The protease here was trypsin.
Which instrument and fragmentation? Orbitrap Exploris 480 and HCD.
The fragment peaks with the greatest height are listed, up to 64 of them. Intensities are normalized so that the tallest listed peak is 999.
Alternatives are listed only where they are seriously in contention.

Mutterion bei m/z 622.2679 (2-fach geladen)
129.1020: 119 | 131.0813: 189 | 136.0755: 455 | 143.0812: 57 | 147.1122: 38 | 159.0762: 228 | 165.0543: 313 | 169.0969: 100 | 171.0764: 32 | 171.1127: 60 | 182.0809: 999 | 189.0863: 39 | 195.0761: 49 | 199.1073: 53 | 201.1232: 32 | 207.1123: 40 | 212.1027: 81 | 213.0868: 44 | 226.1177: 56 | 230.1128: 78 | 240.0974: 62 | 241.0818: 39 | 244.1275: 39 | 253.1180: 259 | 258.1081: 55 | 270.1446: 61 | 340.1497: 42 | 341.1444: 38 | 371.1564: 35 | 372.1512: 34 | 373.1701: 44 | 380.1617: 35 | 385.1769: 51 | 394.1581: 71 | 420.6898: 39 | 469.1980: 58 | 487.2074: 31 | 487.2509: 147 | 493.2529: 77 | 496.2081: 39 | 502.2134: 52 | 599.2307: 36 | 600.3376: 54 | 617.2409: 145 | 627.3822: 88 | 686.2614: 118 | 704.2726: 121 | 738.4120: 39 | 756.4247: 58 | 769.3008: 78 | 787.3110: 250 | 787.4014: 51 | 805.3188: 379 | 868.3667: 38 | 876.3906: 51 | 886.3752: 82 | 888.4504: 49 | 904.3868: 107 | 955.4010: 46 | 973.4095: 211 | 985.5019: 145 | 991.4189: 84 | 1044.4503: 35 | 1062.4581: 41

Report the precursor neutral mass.
1242.521 Da, from (m/z − 1.00728) × 2.

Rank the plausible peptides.
KDEEDSTVSAY
Probability correct: 0.99

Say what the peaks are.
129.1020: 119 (none) | 131.0813: 189 (internal-SA-CO) | 136.0755: 455 (immonium Y) | 143.0812: 57 (none) | 147.1122: 38 (none) | 159.0762: 228 (internal-SA) | 165.0543: 313 (none) | 169.0969: 100 (none) | 171.0764: 32 (internal-ST-H2O) | 171.1127: 60 (none) | 182.0809: 999 (y1) | 189.0863: 39 (internal-ST) | 195.0761: 49 (none) | 199.1073: 53 (none) | 201.1232: 32 (internal-TV) | 207.1123: 40 (none) | 212.1027: 81 (none) | 213.0868: 44 (none) | 226.1177: 56 (b2-H2O) | 230.1128: 78 (none) | 240.0974: 62 (none) | 241.0818: 39 (none) | 244.1275: 39 (b2) | 253.1180: 259 (y2) | 258.1081: 55 (none) | 270.1446: 61 (none) | 340.1497: 42 (y3) | 341.1444: 38 (none) | 371.1564: 35 (none) | 372.1512: 34 (none) | 373.1701: 44 (b3) | 380.1617: 35 (none) | 385.1769: 51 (none) | 394.1581: 71 (b7-H2O^2) | 420.6898: 39 (none) | 469.1980: 58 (none) | 487.2074: 31 (b9-H2O^2) | 487.2509: 147 (none) | 493.2529: 77 (none) | 496.2081: 39 (b9^2) | 502.2134: 52 (b4) | 599.2307: 36 (b5-H2O) | 600.3376: 54 (none) | 617.2409: 145 (b5) | 627.3822: 88 (none) | 686.2614: 118 (b6-H2O) | 704.2726: 121 (b6) | 738.4120: 39 (none) | 756.4247: 58 (none) | 769.3008: 78 (none) | 787.3110: 250 (b7-H2O) | 787.4014: 51 (none) | 805.3188: 379 (b7) | 868.3667: 38 (none) | 876.3906: 51 (a8) | 886.3752: 82 (b8-H2O) | 888.4504: 49 (none) | 904.3868: 107 (b8) | 955.4010: 46 (none) | 973.4095: 211 (b9-H2O) | 985.5019: 145 (none) | 991.4189: 84 (b9) | 1044.4503: 35 (b10-H2O) | 1062.4581: 41 (b10)

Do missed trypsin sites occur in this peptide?
1, on the C-terminal side of K1.

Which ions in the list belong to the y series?
y1, y2 and y3.

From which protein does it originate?
Uncharacterized protein (AXG93_1998s1250, A0A176VPV7), residues 235 to 245.